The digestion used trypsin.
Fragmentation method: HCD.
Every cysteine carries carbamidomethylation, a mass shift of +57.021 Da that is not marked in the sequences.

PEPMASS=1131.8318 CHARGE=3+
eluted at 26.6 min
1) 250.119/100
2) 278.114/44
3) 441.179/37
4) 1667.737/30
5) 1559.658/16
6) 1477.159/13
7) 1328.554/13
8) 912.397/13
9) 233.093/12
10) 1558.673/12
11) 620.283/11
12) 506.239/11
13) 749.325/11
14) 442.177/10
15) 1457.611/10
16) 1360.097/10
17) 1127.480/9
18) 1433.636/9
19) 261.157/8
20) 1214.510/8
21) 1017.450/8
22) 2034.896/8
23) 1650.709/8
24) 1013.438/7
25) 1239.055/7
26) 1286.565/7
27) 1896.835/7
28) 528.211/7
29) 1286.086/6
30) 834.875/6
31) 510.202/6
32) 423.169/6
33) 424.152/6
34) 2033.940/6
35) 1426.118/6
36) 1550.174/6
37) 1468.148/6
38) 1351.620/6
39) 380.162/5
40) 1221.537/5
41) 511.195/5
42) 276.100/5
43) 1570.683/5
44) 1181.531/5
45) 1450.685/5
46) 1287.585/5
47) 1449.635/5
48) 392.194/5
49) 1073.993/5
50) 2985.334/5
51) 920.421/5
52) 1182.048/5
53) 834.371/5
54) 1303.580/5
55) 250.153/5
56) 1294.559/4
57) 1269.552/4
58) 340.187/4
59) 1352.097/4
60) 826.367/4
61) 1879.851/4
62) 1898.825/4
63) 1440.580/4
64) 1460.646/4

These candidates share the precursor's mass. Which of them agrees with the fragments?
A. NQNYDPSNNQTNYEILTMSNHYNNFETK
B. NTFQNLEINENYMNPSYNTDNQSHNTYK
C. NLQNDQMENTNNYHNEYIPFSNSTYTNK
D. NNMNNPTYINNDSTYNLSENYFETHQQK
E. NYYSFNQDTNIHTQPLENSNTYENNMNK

Option E.

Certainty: almost certain
Annotation: a2 = 250.119, y2 = 261.157, b2 = 278.114, int(PLE) = 340.187, y3 = 392.194, b3-H2O = 423.169, b3-NH3 = 424.152, b3 = 441.179, y4 = 506.239, b4-H2O = 510.202, b4 = 528.211, y5 = 620.283, y6 = 749.325, y14++ = 834.371, y14++ M+1 = 834.875, y7 = 912.397, y8 = 1013.438, y17++ = 1017.450, y18++ = 1073.993, y9 = 1127.480, y20++ = 1181.531, y10 = 1214.510, y21++ = 1239.055, y22-NH3++ = 1294.559, y11 = 1328.554, y23++ = 1360.097, y24++ = 1433.636, y12-NH3 = 1440.580, y12 = 1457.611, y25-H2O++ = 1468.148, y25++ = 1477.159, y26-NH3++ = 1550.174, y26++ = 1558.673, y13 = 1570.683, y14-NH3 = 1650.709, y14 = 1667.737, y16 = 1896.835